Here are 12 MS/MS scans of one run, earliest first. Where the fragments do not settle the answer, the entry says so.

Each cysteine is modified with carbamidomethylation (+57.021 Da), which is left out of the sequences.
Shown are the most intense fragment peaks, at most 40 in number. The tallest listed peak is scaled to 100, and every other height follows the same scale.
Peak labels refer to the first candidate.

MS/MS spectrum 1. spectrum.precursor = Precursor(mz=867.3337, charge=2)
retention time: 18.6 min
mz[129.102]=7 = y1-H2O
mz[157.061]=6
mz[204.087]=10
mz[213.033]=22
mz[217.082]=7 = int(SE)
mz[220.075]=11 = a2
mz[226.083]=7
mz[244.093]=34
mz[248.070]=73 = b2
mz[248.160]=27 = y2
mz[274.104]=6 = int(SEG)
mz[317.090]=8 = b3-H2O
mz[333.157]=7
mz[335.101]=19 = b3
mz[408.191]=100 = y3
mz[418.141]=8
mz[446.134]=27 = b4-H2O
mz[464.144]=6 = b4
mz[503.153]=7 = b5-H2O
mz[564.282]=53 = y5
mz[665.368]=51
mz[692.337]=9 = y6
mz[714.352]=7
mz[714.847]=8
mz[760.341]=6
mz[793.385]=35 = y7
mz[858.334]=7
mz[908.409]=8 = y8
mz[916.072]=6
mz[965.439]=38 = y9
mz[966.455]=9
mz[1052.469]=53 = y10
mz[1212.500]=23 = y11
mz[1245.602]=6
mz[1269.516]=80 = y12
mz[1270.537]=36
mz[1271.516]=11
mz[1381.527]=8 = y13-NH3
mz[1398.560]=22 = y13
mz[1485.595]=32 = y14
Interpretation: SCSEGCSGDTQGVCTK with an M+1 precursor 99%
Modified residues: only the fixed ones; Elemental formula: C63H105N21O30S3; Measured neutral mass: 1732.653 Da (M+1 peak); Order taken from the database: S1-C2, G12-V13, T15-K16

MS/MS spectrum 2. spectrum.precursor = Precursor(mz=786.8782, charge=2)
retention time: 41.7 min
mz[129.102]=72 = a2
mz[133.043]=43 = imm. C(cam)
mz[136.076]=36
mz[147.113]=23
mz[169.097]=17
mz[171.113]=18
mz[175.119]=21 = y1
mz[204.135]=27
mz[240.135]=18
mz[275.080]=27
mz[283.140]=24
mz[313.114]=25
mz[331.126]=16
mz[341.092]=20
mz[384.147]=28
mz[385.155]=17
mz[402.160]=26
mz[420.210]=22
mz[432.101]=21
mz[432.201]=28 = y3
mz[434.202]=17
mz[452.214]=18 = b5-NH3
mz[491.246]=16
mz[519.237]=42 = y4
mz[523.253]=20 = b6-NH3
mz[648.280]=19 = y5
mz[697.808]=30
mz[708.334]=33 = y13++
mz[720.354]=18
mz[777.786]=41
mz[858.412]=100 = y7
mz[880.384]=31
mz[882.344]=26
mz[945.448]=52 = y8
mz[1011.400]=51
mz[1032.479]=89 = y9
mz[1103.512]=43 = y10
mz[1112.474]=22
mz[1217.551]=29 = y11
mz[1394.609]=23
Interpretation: VGPTNASSPIESPCR with an M+1 precursor 99%
Modified residues: only the fixed ones; Elemental formula: C64H106N20O24S; Measured neutral mass: 1571.742 Da (M+1 peak); Order taken from the database: V1-G2, P3-T4, P9-I10, P13-C14

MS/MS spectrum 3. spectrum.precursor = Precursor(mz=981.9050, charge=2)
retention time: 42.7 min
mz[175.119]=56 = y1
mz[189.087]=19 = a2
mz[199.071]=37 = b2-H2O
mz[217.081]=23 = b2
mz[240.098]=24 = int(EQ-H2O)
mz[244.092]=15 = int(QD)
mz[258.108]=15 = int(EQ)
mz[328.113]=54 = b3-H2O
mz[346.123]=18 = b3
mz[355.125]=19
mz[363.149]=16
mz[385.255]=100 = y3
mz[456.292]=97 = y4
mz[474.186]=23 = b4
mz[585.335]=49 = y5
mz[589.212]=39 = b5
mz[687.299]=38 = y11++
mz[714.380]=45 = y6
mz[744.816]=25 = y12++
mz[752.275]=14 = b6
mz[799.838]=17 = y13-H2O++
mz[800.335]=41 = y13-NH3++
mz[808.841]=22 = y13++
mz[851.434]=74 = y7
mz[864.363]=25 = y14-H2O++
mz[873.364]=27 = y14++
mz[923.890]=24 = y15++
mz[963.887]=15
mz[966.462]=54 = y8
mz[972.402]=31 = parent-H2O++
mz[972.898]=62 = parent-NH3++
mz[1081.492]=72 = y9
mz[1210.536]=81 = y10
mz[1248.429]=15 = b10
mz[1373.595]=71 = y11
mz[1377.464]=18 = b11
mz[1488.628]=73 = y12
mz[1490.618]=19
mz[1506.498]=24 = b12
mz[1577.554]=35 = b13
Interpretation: DTEQDYEDDHEEAPIR with an M+1 precursor 99%
Modified residues: none; Elemental formula: C80H116N22O36; Measured neutral mass: 1961.795 Da (M+1 peak); Order taken from the database: P14-I15

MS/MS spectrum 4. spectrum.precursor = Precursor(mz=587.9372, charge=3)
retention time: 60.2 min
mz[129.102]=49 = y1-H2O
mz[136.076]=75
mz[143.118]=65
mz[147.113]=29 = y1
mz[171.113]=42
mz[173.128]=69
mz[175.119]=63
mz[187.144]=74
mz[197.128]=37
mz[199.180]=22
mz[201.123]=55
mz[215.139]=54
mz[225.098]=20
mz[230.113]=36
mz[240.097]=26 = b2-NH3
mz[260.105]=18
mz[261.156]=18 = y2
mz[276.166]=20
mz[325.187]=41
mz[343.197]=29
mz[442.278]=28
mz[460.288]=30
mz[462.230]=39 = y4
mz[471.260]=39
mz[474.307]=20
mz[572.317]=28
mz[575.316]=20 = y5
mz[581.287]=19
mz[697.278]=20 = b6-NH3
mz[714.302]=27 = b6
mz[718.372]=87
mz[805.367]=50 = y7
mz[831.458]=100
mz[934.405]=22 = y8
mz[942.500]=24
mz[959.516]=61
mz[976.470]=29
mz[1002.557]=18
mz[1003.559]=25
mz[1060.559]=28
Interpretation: QQEVDNLEDDLSNNK with an M+1 precursor 99%
Modified residues: none; Elemental formula: C70H113N21O32; Measured neutral mass: 1760.790 Da (M+1 peak); Order taken from the database: Q1-N6, S12-N13

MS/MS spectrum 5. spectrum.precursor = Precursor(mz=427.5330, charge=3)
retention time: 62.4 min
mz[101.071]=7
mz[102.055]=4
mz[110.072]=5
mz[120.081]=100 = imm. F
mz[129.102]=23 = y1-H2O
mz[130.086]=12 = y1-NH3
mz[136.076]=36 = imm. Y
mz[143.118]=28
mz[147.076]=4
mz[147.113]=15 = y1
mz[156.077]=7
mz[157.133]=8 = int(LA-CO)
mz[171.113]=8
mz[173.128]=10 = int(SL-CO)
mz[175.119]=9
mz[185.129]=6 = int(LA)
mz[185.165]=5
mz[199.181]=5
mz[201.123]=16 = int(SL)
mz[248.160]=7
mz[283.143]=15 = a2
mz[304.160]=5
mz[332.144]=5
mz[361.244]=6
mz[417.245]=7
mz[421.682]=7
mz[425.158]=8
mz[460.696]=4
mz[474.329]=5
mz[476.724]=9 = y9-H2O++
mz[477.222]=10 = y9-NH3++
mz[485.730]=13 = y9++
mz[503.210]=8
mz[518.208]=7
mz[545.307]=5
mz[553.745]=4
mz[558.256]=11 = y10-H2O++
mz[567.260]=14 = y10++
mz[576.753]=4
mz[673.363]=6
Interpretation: FYSLADNVSVK, carrying a calcium ion in place of two protons (+37.947 Da) at an undetermined site 40%
Measured neutral mass: 1279.577 Da

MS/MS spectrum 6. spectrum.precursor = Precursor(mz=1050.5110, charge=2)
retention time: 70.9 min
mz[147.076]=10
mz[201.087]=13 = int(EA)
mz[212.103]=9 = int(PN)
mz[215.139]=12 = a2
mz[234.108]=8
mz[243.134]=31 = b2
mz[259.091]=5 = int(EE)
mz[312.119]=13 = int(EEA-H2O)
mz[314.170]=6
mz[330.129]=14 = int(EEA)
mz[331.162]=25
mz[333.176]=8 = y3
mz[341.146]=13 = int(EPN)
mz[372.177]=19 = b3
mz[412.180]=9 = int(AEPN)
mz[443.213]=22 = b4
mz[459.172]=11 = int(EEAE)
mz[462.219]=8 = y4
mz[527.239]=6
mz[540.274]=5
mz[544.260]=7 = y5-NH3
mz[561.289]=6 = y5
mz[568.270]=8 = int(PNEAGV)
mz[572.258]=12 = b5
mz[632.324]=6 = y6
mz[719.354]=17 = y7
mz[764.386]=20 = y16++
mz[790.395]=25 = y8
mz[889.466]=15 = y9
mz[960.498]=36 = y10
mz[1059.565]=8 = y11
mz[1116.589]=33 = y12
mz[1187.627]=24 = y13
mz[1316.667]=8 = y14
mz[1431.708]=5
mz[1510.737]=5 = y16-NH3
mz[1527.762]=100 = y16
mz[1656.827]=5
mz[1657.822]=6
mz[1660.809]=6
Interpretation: LEEAEPNEAGVAVASAVEGEK with an M+1 precursor 99%
Modified residues: none; Elemental formula: C88H143N23O36; Measured neutral mass: 2099.007 Da (M+1 peak); Order taken from the database: L1-E2, P6-N7, G19-K21

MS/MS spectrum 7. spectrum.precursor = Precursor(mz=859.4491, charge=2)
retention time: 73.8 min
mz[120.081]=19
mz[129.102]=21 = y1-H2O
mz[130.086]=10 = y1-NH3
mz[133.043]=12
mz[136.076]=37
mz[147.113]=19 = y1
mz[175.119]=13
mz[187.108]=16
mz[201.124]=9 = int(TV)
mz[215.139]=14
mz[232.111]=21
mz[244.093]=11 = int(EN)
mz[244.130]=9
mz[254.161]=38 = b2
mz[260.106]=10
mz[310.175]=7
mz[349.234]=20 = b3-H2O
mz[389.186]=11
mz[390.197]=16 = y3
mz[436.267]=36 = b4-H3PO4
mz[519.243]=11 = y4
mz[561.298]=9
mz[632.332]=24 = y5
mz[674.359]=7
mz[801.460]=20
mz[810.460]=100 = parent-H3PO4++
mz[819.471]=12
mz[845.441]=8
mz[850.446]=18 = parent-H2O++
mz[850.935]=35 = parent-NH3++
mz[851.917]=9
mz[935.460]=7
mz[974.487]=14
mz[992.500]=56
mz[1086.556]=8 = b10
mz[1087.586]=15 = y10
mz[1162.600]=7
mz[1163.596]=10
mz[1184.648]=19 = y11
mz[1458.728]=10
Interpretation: RPLS[Phospho]PTVAAIIENEK 85%
Modified residues: phosphorylation on S4; Elemental formula: C72H125N20O26P; Precursor mass error: +1.5 ppm; Measured neutral mass: 1716.884 Da; Order taken from the database: R1-P2, L3-S4, T6-I10, N13-E14

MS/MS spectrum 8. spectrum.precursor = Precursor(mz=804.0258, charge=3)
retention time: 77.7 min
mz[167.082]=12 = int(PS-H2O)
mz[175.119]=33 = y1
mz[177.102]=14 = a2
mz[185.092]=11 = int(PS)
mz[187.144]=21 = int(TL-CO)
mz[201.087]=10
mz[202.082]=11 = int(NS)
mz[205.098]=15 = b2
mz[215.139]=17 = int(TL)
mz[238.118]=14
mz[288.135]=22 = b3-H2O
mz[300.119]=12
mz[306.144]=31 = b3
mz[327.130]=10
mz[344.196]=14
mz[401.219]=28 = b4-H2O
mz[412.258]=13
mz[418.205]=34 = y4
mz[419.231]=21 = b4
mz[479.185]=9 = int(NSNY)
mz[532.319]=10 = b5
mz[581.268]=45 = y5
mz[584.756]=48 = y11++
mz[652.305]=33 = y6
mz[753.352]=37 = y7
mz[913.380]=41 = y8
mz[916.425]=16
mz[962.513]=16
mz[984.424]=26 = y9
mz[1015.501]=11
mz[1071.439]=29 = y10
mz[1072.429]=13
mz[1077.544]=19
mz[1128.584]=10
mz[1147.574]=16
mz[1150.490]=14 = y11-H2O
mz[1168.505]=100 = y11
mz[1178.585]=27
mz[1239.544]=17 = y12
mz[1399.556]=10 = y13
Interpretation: GFTLINSNYCAPSACTAYGADR with an M+1 precursor 99%
Modified residues: only the fixed ones; Elemental formula: C102H153N29O35S2; Measured neutral mass: 2409.056 Da (M+1 peak); Order taken from the database: G1-F2, N6-Y9, G19-D21

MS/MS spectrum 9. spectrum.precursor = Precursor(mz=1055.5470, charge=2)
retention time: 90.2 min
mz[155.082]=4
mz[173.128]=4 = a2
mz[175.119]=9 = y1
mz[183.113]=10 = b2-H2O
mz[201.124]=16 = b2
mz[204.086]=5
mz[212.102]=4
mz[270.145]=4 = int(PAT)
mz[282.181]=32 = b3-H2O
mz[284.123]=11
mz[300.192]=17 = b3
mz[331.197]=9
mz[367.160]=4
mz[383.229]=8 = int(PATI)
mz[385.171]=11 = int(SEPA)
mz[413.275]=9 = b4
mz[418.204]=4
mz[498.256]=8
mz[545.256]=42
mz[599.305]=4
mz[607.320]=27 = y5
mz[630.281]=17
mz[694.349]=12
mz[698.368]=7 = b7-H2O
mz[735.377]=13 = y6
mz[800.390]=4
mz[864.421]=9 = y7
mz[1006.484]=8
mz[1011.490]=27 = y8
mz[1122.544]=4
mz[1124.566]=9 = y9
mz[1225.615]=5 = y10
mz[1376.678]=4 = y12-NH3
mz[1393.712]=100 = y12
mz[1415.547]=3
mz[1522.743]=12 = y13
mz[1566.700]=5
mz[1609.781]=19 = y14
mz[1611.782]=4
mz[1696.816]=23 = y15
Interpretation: VTVLSSEPATIFEQPTFSR with an M+1 precursor 99%
Modified residues: none; Elemental formula: C95H149N23O31; Measured neutral mass: 2109.079 Da (M+1 peak); Order taken from the database: V1-T2, P8-A9, P15-S18

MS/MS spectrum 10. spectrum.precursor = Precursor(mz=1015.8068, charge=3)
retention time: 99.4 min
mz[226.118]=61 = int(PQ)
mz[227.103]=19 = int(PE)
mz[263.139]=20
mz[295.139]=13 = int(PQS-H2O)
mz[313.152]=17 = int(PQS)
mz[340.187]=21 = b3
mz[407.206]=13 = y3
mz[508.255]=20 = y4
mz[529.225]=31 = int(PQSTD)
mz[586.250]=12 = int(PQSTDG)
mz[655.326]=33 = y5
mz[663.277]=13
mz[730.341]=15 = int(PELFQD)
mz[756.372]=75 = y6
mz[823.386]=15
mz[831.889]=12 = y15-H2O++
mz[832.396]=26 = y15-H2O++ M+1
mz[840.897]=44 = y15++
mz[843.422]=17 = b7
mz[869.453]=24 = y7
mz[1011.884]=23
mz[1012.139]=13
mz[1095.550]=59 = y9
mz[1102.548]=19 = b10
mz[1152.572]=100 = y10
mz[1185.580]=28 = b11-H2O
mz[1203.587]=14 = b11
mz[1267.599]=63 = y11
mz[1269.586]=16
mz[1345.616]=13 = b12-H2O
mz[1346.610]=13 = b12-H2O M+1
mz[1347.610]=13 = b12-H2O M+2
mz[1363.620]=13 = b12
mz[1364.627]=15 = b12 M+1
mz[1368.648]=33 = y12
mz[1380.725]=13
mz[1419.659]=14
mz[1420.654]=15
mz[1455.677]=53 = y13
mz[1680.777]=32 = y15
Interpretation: LPELFQDSTATCPQSTDGPEITFTTMR with an M+2 precursor 99%
Modified residues: only the fixed ones; Elemental formula: C130H203N33O47S2; Measured neutral mass: 3044.399 Da (M+2 peak); Order taken from the database: L1-E3, L4-D7, S8-A10, P13-Q14, P19-E20, T25-R27

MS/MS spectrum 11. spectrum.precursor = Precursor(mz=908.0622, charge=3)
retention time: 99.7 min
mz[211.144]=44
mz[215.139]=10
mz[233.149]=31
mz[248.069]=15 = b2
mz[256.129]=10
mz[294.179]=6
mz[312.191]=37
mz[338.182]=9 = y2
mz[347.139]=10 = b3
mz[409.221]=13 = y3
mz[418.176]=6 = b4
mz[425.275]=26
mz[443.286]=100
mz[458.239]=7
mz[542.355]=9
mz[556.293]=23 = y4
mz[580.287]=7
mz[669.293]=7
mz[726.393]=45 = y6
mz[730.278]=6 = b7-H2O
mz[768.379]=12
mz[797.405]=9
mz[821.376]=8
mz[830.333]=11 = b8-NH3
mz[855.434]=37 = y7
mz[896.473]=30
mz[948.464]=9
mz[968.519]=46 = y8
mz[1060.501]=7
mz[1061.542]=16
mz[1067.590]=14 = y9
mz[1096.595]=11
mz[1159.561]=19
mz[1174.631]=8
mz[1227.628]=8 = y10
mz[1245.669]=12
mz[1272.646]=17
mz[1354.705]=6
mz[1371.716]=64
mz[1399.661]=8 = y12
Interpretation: SCVADNTVCSNNGDCVLEGLFAYR with an M+1 precursor 98%
Modified residues: only the fixed ones; Elemental formula: C111H173N33O41S3; Measured neutral mass: 2721.165 Da (M+1 peak); Order taken from the database: S1-C2, D5-N12, G13-D14, G19-L20, Y23-R24

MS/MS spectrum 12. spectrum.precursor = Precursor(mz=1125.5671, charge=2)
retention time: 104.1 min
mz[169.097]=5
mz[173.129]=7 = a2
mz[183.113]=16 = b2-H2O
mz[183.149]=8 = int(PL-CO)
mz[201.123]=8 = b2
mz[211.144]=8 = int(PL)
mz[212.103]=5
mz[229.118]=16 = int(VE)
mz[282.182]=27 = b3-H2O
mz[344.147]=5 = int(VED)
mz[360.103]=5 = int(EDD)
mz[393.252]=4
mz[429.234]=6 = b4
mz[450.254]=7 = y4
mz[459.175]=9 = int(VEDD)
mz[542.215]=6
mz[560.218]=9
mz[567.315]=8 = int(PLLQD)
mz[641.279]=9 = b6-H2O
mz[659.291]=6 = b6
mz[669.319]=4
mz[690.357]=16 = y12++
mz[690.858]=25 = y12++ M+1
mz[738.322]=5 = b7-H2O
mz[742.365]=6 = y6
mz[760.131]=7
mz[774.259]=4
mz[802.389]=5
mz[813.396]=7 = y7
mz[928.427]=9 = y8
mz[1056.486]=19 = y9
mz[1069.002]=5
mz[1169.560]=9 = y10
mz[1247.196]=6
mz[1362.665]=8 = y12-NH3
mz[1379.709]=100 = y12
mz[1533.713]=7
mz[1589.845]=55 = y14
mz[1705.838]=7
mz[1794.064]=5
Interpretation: VTVEDDPLPLLQDAYETTTK with an M+2 precursor 99%
Modified residues: none; Elemental formula: C99H158N22O37; Measured neutral mass: 2249.120 Da (M+2 peak); Order taken from the database: V1-T2, V3-E4, P7-L8, P9-L10, Y15-E16, T17-K20

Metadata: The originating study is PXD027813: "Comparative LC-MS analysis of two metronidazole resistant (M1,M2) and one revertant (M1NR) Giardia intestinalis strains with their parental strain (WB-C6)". Taxonomy: Giardia lamblia ATCC 50803. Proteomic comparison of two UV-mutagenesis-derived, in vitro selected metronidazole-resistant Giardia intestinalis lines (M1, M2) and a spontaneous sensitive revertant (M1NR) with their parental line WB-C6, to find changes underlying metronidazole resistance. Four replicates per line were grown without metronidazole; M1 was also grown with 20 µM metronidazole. Experimental condition: material: trophozoite cells; medium: TYI-S-33; strain: WB-C6; genotype: parental, metronidazole sensitive. The enzyme used for digestion was trypsin. The spectra come from Q Exactive Plus, and fragmentation was by HCD.